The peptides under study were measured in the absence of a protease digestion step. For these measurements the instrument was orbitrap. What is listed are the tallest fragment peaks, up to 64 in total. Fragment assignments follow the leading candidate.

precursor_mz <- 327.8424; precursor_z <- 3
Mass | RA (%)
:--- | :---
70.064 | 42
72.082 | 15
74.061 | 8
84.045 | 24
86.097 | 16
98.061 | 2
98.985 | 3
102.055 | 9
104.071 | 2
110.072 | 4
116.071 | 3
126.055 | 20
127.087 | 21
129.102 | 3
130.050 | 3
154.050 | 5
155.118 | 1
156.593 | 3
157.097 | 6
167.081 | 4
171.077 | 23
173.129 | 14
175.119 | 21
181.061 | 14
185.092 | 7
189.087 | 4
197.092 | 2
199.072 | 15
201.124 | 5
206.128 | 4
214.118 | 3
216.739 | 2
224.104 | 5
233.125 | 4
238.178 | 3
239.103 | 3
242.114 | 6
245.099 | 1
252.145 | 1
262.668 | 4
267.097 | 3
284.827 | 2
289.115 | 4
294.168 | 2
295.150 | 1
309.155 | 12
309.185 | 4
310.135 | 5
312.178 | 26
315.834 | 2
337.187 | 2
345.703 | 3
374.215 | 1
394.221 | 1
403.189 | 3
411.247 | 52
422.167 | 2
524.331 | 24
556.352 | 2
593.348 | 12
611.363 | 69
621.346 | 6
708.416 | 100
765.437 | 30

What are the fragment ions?
175.119 y1 +R, 312.178 y2 +H, 156.593 y2^2, 411.247 y3 +V, 206.128 y3^2, 524.331 y4 +I, 262.668 y4^2, 611.363 y5 +S, 708.416 y6 +P, 765.437 y7 +G, 284.827 y8^3 +S, 294.168 y2-18, 295.150 y2-17, 394.221 y3-17, 593.348 y5-18, 345.703 y6-18^2, 374.215 y7-18^2, 199.072 b2-18, 102.055 a1, 189.087 a2, 157.097 int(PS-28), 167.081 int(PS-18), 173.129 int(SI-28), 185.092 int(PS), 201.124 int(SI), 224.104 int(SGP-18), 242.114 int(SGP), 70.064 imm P, 72.082 imm V, 84.045 imm E-18, 86.097 imm L/I, 110.072 imm H

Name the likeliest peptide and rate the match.
ESGPSIVHR (high, 99%)